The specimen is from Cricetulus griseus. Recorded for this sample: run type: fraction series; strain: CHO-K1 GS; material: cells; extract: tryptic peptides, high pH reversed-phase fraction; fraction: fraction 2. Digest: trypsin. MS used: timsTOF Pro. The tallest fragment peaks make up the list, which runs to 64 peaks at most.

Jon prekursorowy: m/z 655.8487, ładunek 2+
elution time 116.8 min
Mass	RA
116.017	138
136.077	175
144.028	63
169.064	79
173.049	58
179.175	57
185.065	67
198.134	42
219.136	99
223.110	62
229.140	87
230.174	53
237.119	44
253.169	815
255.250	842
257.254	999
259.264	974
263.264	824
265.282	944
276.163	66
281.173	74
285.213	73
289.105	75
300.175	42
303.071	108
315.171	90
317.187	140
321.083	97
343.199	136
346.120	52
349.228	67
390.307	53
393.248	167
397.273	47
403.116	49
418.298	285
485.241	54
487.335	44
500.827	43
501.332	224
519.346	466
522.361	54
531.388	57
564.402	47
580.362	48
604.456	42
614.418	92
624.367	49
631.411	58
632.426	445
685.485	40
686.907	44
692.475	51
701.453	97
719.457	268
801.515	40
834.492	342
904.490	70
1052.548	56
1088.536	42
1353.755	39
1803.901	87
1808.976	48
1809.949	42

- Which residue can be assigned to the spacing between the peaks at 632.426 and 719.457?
  Peak-to-peak difference 87.031; matches serine (S), residue mass 87.032.

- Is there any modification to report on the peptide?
  Yes, report a TMTpro tag on the N-terminus and carbamidomethylation on C6.

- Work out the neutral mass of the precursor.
  Result 1309.683 Da; calc: (m/z − 1.00728) × 2.

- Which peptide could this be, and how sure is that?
  1) (tmtpro)-ITISDC(cam)GQL	high, 99%

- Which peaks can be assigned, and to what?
  317.187: y3
418.298: b1
519.346: b2
632.426: b3
719.457: b4
834.492: b5
501.332: b2-H2O
614.418: b3-H2O
701.453: b4-H2O
390.307: a1
346.120: int C(cam)GQ